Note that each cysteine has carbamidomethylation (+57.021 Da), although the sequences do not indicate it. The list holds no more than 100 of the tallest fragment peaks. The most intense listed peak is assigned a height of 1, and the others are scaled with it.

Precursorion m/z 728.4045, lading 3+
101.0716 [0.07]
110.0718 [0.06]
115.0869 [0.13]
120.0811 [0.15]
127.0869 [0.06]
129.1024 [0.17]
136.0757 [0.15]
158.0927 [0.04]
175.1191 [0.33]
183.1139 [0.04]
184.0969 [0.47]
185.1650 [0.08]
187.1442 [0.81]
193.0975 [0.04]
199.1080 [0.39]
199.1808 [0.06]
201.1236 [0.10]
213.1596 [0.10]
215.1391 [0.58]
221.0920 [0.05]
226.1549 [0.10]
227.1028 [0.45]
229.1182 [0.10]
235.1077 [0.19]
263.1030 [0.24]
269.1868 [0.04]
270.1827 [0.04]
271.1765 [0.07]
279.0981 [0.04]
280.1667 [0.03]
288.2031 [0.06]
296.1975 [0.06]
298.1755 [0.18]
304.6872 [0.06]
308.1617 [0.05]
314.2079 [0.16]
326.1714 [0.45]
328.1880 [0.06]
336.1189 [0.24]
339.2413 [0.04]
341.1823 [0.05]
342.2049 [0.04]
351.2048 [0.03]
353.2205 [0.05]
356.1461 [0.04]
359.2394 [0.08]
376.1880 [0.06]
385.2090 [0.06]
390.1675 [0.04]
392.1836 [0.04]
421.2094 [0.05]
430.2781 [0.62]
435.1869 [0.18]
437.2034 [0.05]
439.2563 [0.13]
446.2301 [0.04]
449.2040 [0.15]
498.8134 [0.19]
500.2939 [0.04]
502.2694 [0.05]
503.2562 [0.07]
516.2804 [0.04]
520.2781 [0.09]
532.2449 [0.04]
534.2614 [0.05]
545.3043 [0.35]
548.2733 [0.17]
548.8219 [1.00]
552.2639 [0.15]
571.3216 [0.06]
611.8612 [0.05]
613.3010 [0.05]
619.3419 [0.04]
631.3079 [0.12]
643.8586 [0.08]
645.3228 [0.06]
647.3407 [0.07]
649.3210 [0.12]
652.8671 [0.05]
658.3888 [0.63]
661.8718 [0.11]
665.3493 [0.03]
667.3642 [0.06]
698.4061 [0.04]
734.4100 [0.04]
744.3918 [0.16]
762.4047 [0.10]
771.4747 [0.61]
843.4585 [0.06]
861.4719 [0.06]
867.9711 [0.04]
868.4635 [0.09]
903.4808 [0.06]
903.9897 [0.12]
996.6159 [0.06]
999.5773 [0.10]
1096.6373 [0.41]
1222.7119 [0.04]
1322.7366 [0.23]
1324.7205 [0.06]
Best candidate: TLVGYDLVPEPK[Succinyl]IIDAALR
Posterior probability: 90%
Calculated mass: 2182.1885 Da
Cleavages seen: 14 of 18
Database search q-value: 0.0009
Precursor neutral mass: 2182.192 Da
Specificity: one end was not made by the enzyme
Stretches of unproven order: T1-L2, G4-D6, P9-E10
Annotated peaks:
136.08  imm Y
158.09  y1-NH3
175.12  y1
185.17  internal LV-CO
187.14  a2
193.10  internal GY-CO
199.11  internal PE-CO
201.12  internal DL-CO
213.16  internal LV
215.14  b2
221.09  internal GY
227.10  internal PE
229.12  internal DL
270.18  internal LVG
271.18  y2-NH3
279.10  internal YD
288.20  y2
296.20  b3-H2O
298.18  internal PK[Succinyl]-CO
314.21  b3
326.17  internal PK[Succinyl]
328.19  internal DLV
336.12  internal GYD
342.20  internal K[Succinyl]I
353.22  b4-H2O
359.24  y3
392.18  internal YDL
430.28  y4
435.19  internal VGYD
439.26  internal PK[Succinyl]I
449.20  internal GYDL
500.29  y8++
516.28  b5-H2O
545.30  y5
548.82  y9++
552.26  internal PEPK[Succinyl]
631.31  b6-H2O
649.32  b6
652.87  y11-H2O++
658.39  y6
661.87  y11++
665.35  internal PEPK[Succinyl]I
667.36  internal PK[Succinyl]IID
734.41  a7
744.39  b7-H2O
762.40  b7
771.47  y7
843.46  b8-H2O
861.47  b8
868.46  b15-H2O++
999.58  y8
1096.64  y9
1322.74  y11

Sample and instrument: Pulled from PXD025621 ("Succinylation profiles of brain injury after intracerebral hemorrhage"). The biological material was derived from Mus musculus. Sample details: strain: C57BL/6; material: brain tissue; treatment: sham (saline injection); time: 3 days after surgery; extract: succinyllysine-enriched peptides. Protease used: trypsin. How were the spectra acquired? On Q Exactive HF, using HCD.